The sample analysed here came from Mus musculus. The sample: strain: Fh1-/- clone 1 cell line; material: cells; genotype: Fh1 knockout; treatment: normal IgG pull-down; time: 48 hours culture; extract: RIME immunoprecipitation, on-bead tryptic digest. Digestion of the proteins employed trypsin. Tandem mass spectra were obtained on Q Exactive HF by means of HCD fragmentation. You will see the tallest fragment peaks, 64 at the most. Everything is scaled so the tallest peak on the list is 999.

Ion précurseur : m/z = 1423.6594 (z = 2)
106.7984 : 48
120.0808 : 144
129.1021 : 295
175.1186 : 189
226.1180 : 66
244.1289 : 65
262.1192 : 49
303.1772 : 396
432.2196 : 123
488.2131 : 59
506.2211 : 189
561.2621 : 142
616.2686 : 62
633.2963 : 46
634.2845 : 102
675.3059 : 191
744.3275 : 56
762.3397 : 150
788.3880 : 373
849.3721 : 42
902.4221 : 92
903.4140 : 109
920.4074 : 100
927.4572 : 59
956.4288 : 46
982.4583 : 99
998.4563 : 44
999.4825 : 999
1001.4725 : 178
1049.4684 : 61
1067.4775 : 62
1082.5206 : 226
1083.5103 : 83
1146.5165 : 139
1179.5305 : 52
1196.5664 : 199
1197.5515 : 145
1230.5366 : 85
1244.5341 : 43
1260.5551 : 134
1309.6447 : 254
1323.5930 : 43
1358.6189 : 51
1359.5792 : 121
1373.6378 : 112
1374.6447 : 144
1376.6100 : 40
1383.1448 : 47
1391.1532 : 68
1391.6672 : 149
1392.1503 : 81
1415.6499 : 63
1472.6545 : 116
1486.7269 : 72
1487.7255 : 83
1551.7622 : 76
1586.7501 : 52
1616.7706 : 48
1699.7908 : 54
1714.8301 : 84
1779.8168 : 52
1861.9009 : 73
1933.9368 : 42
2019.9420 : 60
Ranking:
#1 FNKDQ[+0.9840]QSAFYEILNM[+15.9949]PNLNEEQR with an M+1 precursor [70%]
#2 FN[+0.9840]KDQQSAFYEILN[+0.9840]M[+15.9949]PNLNEEQR [15%]
From protein: Immunoglobulin G-binding protein A (spa, P38507)
Marked peaks (best match): 999.4825 -> y(8), 303.1772 -> y(2), 788.3880 -> y(6), 1309.6447 -> y(11)-CH4SO, 1082.5206 -> y(9)-CH4SO, 1196.5664 -> y(10)-CH4SO, 675.3059 -> y(5), 175.1186 -> y(1), 762.3397 -> b(6), 1374.6447 -> y(11) iso1, 120.0808 -> immonium F, 561.2621 -> y(4), 1146.5165 -> y(9), 1260.5551 -> y(10), 432.2196 -> y(3), 1359.5792 -> b(11), 1472.6545 -> b(12), 1373.6378 -> y(11), 634.2845 -> b(5), 920.4074 -> b(8), 982.4583 -> y(8)-NH3, 902.4221 -> y(7), 1230.5366 -> b(10), 1714.8301 -> y(14)-CH4SO, 1487.7255 -> y(12) iso1, 1551.7622 -> y(13)-CH4SO, 1861.9009 -> y(15)-CH4SO, 1486.7269 -> y(12), 1391.1532 -> parent-CH4SO^2, 244.1289 -> int(KD), 1067.4775 -> b(9), 616.2686 -> b(5)-H2O, 1049.4684 -> b(9)-H2O, 488.2131 -> b(4)-NH3, 744.3275 -> b(6)-H2O, 1699.7908 -> b(14), 262.1192 -> b(2), 849.3721 -> b(7)